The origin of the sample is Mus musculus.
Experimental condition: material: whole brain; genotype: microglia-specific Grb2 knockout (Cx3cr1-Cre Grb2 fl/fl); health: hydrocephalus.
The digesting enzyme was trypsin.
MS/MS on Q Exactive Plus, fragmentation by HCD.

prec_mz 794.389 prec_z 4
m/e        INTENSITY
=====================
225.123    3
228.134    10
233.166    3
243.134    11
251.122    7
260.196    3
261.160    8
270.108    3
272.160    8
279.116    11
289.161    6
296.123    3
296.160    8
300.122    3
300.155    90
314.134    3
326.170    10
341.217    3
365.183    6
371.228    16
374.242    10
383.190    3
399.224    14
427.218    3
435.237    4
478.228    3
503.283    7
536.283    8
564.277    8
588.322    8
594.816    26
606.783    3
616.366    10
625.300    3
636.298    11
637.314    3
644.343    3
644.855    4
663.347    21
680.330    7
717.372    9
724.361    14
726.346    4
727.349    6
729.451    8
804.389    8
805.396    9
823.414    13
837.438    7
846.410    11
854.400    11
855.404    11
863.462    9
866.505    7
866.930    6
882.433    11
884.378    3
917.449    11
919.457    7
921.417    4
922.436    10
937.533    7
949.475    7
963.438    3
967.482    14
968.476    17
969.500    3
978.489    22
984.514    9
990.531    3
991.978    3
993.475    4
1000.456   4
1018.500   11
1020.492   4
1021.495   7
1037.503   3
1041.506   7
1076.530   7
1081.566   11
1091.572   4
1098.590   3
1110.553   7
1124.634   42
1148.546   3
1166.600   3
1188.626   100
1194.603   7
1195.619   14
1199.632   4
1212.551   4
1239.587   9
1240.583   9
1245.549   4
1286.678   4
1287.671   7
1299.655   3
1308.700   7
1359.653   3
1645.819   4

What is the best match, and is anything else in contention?
EIASEPSELHVSYSPDFSTMTHLLENLK
Reliability: 99%

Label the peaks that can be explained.
225.123 (b2-18); 243.134 (b2); 260.196 (y2); 296.160 (b3-18); 374.242 (y3); 383.190 (b4-18); 503.283 (y4); 616.366 (y5); 717.372 (y12^2); 729.451 (y6); 823.414 (y14^2); 866.505 (y7); 866.930 (y15^2); 882.433 (y23^3); 991.978 (y17^2); 1041.506 (y18^2); 1081.566 (y9-17); 1098.590 (y9); 1166.600 (y20^2); 1199.632 (y10); 1286.678 (y11); 1645.819 (y14)
Likely co-fragmented peptide: GELVPLDTVLDM(+15.99)LR, charge 2, m/z 793.93; its peaks: 300.155 (b3); 399.224 (b4); 435.237 (y3); 663.347 (y5); 863.462 (y7); 978.489 (y8); 1091.572 (y9); 1188.626 (y10); 1299.655 (b12)